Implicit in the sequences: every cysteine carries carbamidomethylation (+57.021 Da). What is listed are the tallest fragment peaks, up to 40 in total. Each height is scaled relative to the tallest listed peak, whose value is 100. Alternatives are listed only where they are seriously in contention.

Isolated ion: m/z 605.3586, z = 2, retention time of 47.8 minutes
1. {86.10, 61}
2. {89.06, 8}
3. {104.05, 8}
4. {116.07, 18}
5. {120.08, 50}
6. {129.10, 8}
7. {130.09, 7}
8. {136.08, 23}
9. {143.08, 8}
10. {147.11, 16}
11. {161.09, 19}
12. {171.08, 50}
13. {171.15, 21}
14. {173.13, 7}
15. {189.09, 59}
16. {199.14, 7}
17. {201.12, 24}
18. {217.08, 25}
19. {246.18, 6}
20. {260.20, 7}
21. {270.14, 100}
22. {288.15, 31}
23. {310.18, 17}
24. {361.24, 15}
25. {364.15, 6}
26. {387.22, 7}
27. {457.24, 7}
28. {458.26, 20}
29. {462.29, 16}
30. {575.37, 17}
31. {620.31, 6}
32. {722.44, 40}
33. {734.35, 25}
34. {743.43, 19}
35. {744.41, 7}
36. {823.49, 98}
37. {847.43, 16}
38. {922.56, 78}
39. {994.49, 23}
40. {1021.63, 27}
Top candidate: STVVTFLTTLK - very strong
Modified residues: none
Theoretical neutral mass: 1208.7016 Da
Bonds covered: 9 of 10
Source protein: Eukaryotic translation initiation factor 4 gamma 2 (NEZAVI_LOCUS8815, A0A9P0HCI3)
Taxon: Nezara viridula
Observed mass: 1208.703 Da
Order taken from the database: S1-T2
Matched peaks:
y1: 147.11
y2: 260.20
y3: 361.24
y4: 462.29
y5: 575.37
y6: 722.44
y7: 823.49
y8: 922.56
y9: 1021.63
b2: 189.09
b3: 288.15
b4: 387.22
y1-H2O: 129.10
y1-NH3: 130.09
b2-H2O: 171.08
b3-H2O: 270.14
a2: 161.09
VV-CO internal: 171.15
TV-CO internal: 173.13
VV internal: 199.14
TV internal: 201.12
Imm-L/I: 86.10
Imm-F: 120.08

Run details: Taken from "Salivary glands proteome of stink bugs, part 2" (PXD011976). The biological source of the sample is Nezara viridula. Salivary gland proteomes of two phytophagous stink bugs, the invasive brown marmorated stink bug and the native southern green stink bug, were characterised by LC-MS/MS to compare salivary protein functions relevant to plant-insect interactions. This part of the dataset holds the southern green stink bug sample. Experimental condition: material: salivary glands; sex and stage: mature female; extract: soluble protein extract, trypsin digest. Protein cleavage by trypsin. Acquired on Q Exactive Plus.